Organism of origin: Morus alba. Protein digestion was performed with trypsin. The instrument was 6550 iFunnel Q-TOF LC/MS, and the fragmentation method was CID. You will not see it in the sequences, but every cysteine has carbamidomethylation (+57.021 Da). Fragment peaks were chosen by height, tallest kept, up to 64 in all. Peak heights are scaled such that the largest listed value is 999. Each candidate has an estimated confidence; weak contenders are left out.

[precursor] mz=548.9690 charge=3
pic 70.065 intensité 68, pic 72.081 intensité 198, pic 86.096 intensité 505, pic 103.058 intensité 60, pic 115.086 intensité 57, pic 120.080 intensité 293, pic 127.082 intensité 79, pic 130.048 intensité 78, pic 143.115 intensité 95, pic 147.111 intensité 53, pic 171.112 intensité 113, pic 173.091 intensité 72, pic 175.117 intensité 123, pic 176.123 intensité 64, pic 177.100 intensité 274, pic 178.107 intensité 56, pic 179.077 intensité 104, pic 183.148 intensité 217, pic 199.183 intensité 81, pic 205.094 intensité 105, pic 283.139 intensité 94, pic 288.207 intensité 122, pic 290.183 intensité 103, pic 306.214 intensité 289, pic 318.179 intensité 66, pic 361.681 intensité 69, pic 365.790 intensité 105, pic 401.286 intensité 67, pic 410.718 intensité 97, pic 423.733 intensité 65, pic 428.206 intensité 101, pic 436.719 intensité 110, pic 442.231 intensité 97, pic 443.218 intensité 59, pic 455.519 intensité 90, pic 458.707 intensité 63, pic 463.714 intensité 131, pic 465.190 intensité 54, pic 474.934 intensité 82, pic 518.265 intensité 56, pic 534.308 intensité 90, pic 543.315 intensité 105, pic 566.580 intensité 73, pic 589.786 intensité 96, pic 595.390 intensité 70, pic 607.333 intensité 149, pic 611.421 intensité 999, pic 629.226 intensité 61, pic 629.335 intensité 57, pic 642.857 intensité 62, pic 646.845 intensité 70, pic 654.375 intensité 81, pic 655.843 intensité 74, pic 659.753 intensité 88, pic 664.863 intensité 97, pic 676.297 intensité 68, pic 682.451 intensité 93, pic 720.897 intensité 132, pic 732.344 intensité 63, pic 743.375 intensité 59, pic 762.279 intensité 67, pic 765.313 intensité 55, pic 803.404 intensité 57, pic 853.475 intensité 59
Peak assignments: 70.065 [imm. P], 86.096 [imm. L/I], 120.080 [imm. F], 175.117 [y1], 177.100 [a2], 205.094 [b2], 288.207 [y2], 290.183 [a3], 306.214 [y5++], 318.179 [b3], 401.286 [y3], 518.265 [b5], 611.421 [y5], 655.843 [y11-NH3++], 682.451 [y6], 720.897 [y12++], 803.404 [b7]
Candidate: GFIAEK(carb)NCAPLILR - tentative